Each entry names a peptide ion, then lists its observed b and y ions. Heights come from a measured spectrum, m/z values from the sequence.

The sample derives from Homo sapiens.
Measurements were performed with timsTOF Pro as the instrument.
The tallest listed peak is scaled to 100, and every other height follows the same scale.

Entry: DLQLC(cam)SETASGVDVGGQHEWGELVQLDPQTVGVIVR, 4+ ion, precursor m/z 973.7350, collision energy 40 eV
357.1768 68 b3
387.2714 66 y3
470.2609 98 b4
484.7980 83 y9^2
486.3398 53 y4
542.3115 59 y10^2
543.3613 16 y5
630.2916 29 b5
642.4297 100 y6
662.8828 71 y12^2
712.4170 88 y13^2
717.3236 73 b6
743.4774 84 y7
846.3662 47 b7
871.5359 41 y8
927.9180 70 b18^2
947.4139 77 b8
968.5887 48 y9
1083.6157 29 y10
1085.4789 58 b20^2
1105.4830 43 b10
1178.5110 32 b22^2
1423.8268 19 y13
1473.2594 61 y28^2

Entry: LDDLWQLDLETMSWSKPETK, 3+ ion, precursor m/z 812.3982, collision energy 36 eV
229.1183 47 b2
248.1605 100 y2
344.1452 89 b3
377.2031 40 y3
438.2347 49 y7^2
457.2293 36 b4
474.2558 56 y4
597.7948 62 y10^2
602.3508 67 y5
643.3086 69 b5
662.3161 70 y11^2
689.3828 60 y6
718.8582 58 y12^2
771.3672 99 b6
776.3716 68 y13^2
832.9136 62 y14^2
875.4622 36 y7
884.4512 15 b7
896.9429 80 y15^2
962.4942 40 y8
981.4693 72 b16^2
989.9826 63 y16^2
999.4782 47 b8
1046.5247 56 y17^2
1093.5347 37 y9
1094.5170 46 b18^2
1104.0381 54 y18^2
1161.5515 48 y19^2
1194.5823 23 y10
1323.6249 35 y11

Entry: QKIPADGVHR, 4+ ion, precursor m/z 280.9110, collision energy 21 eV
312.1779 38 y2
370.2449 100 b3
468.2677 90 y4
583.2947 71 y5
654.3318 62 y6

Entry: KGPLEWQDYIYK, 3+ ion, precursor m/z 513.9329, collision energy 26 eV
310.1761 45 y2
356.1949 100 b6^2
396.2605 45 b4
423.2602 21 y3
525.3031 42 b5
586.3235 43 y4
697.3430 43 b11^2
701.3505 32 y5
711.3824 31 b6
829.4091 34 y6
1015.4883 44 y7

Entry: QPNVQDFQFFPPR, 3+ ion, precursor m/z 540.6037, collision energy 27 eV
272.1717 31 y2
369.2245 74 y3
396.2136 32 y6^2
439.2299 70 b4
516.2929 100 y4
663.3613 82 y5
682.3155 89 b6
791.4199 53 y6
829.3839 18 b7
957.4424 34 b8

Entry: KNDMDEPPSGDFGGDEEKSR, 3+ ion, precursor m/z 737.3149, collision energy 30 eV
382.1827 93 y6^2
390.2459 42 y3
439.2041 39 y8^2
489.2126 60 b4
519.2885 78 y4
536.2242 84 b10^2
570.2518 71 y10^2
598.7626 74 y11^2
604.2396 38 b5
642.2786 86 y12^2
724.2933 100 b14^2
733.2821 86 b6
739.3313 76 y14^2
763.3581 36 y6
820.3795 21 y7
877.4010 41 y8
926.8864 51 y17^2
927.3876 59 b8
984.3998 74 y18^2
1024.4694 32 y9
1041.4213 77 y19^2
1186.4681 39 b11

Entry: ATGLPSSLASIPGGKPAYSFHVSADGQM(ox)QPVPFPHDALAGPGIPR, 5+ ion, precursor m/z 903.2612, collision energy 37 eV
343.1976 93 b4
440.2504 24 b5
539.3300 66 y5
596.3515 51 y6
600.8278 50 y12^2
614.3144 87 b7
667.3886 66 y7
722.8884 58 y14^2
727.3985 76 b8
820.9490 78 y16^2
851.5098 60 y9
966.5367 66 y10
1051.0360 67 y20^2
1103.5956 51 y11
1108.5494 55 y21^2
1187.5841 77 y23^2
1200.6484 73 y12
1444.7695 43 y14
1588.2745 100 y30^2

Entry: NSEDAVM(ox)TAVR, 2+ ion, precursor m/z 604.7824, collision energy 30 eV
331.1248 41 b3
345.2245 14 y3
446.2722 65 y4
517.1889 21 b5
593.3076 100 y5
616.2573 37 b6
692.3760 14 y6
763.4131 23 y7
878.4400 37 y8
1007.4826 35 y9
1094.5146 19 y10

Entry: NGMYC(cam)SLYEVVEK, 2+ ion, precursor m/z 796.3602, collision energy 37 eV
303.1122 84 b3
375.2238 81 y3
474.2922 59 y4
603.3348 62 y5
966.5142 87 y8
1126.5449 40 y9
1217.4966 46 b10
1289.6083 100 y10

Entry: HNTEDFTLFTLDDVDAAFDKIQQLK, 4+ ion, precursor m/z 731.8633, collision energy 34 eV
353.1568 100 b3
597.2263 94 b5
744.2947 69 b6
803.4096 74 y14^2
845.3424 97 b7
958.4265 43 b8
1090.6255 38 y9